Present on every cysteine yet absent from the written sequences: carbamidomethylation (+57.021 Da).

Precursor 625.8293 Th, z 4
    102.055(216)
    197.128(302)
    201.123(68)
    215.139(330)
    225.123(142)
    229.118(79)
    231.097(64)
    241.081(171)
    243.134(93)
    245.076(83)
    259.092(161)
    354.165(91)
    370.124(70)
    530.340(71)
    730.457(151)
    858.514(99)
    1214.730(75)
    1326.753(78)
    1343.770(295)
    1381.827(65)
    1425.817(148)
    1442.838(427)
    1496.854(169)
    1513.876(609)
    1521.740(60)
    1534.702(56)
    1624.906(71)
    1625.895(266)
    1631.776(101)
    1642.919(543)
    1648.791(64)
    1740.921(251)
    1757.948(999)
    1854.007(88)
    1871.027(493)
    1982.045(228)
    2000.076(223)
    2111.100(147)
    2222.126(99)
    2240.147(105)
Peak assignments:
1757.95,y15
1513.88,y13
1642.92,y14
1871.03,y16
1442.84,y12
1343.77,y11
1625.90,y14-NH3
1740.92,y15-NH3
1982.05,y17-H2O
2000.08,y17
102.06,a1
241.08,int. EE-H2O
1496.85,y13-NH3
259.09,int. EE
730.46,y6
1425.82,y12-NH3
2111.10,y18-H2O
225.12,b2-H2O
2240.15,b19
858.51,y7
2222.13,b19-H2O
243.13,b2
354.17,b3-H2O
1854.01,y16-NH3
245.08,int. DE
229.12,int. LD
1326.75,y11-NH3
1214.73,y10
530.34,y4
1624.91,y14-H2O
201.12,int. SL
231.10,int. EE-CO
Call: ELEEELDEAVERSLQSILRKN
Assignment confidence: 99%
Could also be: none in contention
Calculated monoisotopic mass: 2499.2817 Da | Explained intensity: 87% | Bond coverage: 13 of 20 | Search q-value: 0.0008 | Source protein: Neuroendocrine convertase 2 (Pcsk2, P21661) | Residues: 617-637 | Taxon: Mus musculus | Measured neutral mass: 2499.288 Da | Order not fixed by the main ion series: E1-L2, R12-L14, S16-I17, L18-R19, K20-N21

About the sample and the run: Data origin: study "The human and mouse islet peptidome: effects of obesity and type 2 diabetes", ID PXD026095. Species in the dataset: Homo sapiens and Mus musculus. Note that the peptides were measured with no protease digestion. Measurements were performed with Q Exactive as the instrument.